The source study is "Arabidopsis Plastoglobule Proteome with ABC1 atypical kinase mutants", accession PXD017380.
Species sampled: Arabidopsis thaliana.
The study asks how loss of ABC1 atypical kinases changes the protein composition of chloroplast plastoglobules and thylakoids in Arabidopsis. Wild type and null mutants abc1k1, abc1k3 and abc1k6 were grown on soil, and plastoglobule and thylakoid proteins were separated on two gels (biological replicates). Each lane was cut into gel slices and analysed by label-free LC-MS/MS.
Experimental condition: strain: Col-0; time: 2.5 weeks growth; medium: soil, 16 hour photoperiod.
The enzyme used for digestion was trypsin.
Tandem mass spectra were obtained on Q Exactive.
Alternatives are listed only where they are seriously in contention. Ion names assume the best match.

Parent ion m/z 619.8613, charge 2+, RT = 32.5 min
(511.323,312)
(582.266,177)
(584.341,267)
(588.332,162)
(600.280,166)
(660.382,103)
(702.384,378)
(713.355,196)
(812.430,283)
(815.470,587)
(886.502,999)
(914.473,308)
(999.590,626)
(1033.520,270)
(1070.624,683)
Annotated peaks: 588.332 y5, 702.384 y6, 815.470 y7, 886.502 y8, 999.590 y9, 1070.624 y10, 584.341 y11++
Best hit: APALALNAQIEK
ID confidence: secure, 99%
Mods: none; Monoisotopic mass: 1237.7030 Da; Mass error: +4.0 ppm; Share of listed intensity explained: 67%; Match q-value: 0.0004; Neutral mass: 1237.708 Da; Peptide ends: one end was not made by the enzyme